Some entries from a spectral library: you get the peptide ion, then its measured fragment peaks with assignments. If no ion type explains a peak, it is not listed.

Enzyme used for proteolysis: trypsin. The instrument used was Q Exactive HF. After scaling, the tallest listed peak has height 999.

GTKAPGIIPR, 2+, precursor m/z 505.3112
131.081, 20 "a2"; 155.082, 17 "internal PG"; 158.093, 34 "y1-NH3"; 159.076, 30 "b2"; 175.119, 102 "y1"; 200.140, 40 "internal KA"
230.150, 35 "internal TK"; 255.146, 54 "y2-NH3"; 268.166, 50 "internal PGI"; 269.163, 57 "b3-H2O"; 272.174, 74 "y2"; 287.172, 63 "b3"
326.711, 109 "y6++"; 340.198, 224 "b4-H2O"; 358.209, 260 "b4"; 381.251, 22 "internal PGII"; 385.254, 23 "y3"; 426.279, 49 "y8++"
555.364, 72 "y5"; 652.414, 999 "y6"; 723.452, 309 "y7"; 851.549, 39 "y8"
Confidence: high, 99%

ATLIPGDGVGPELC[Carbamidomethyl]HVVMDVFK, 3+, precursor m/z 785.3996
120.081, 565 "F immonium"; 129.102, 274 "y1-H2O"; 130.086, 78 "y1-NH3"; 147.113, 185 "y1"; 155.083, 75 "b2-H2O"; 173.092, 104 "b2"
199.181, 87 "internal LI-CO"; 215.141, 94 "internal TL"; 227.177, 65 "internal LI"; 230.078, 89 "internal GDG"; 268.166, 999 "b3-H2O"; 270.110, 132 "internal PGD"
286.178, 265 "b3"; 294.183, 181 "y2"; 327.131, 170 "internal PGDG"; 393.255, 66 "y3"; 426.200, 90 "internal PGDGV"; 737.373, 73 "y12++"
738.377, 128 "y6"; 765.879, 151 "y13++"; 837.459, 67 "y7"; 843.922, 85 "y15++"; 929.947, 99 "y17++"; 978.473, 424 "y18++"
1247.627, 90 "y10"; 1530.742, 128 "y13"
Confidence: high, 99%